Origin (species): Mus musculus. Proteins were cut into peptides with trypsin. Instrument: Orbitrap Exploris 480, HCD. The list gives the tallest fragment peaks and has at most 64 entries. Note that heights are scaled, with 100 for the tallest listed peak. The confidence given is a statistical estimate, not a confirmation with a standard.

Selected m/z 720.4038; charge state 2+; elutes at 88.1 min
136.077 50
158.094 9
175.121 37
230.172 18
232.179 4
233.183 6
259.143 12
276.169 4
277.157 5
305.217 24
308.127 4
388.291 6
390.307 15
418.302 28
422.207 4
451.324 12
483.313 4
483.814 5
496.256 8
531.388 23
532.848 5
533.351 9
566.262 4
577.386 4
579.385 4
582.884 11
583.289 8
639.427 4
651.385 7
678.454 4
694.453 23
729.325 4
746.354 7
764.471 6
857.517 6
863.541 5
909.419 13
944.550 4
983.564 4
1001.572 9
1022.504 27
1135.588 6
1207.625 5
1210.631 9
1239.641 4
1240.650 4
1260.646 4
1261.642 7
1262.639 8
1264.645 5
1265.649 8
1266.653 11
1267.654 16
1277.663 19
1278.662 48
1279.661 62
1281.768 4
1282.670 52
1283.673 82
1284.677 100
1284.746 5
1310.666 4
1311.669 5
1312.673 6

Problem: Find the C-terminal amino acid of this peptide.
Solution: Arginine, R.

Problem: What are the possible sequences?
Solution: (+304.21)-ILYYSGYTR, probability 0.99

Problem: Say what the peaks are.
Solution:
  136.077 imm. Y
  158.094 y1-NH3
  175.121 y1
  259.143 y2-NH3
  276.169 y2
  305.217 whole tag
  308.127 internal-YSG
  390.307 a1
  418.302 b1
  422.207 y3-NH3
  496.256 y4
  531.388 b2
  566.262 y5-NH3
  583.289 y5
  694.453 b3
  729.325 y6-NH3
  746.354 y6
  857.517 b4
  909.419 y7
  944.550 b5
  983.564 b6-H2O
  1001.572 b6
  1022.504 y8

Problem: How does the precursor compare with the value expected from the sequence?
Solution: Expected m/z 720.3963; deviation +10.4 ppm.

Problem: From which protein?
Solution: Ribosome-releasing factor 2, mitochondrial (Gfm2, Q8R2Q4), residues 90 to 98.

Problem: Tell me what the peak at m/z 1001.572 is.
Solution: The ion at m/z 1001.572 is b6, corresponding to the first 6 residues (ILYYSG), charge 1+.